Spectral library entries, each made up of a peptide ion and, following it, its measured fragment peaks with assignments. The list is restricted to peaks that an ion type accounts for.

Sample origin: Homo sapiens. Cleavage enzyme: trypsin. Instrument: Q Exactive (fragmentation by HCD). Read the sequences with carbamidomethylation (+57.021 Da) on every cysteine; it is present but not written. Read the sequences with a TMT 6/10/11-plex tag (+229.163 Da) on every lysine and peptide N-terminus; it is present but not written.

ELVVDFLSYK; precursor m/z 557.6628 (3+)
120.080 98 imm. F
136.075 15 imm. Y
173.128 2 int(LS-CO)
201.123 2 int(LS)
215.102 7 int(VD)
230.169 16 tag ion
233.164 2 int(FL-CO)
235.107 6 int(DF-CO)
261.158 1 int(FL)
263.101 2 int(DF)
270.172 1 y2(2+)
331.216 2 a1
359.211 14 b1
376.274 41 y1
444.301 4 a2
472.295 29 b2
539.337 31 y2
543.368 5 a3
571.363 48 b3
608.359 3 y3-H2O
626.368 61 y3
642.434 1 a4
670.431 14 b4
721.442 2 y4-H2O
739.452 8 y4
785.457 100 b5
886.517 1 y5
904.529 5 a6
932.525 14 b6
Confidence: high, 99%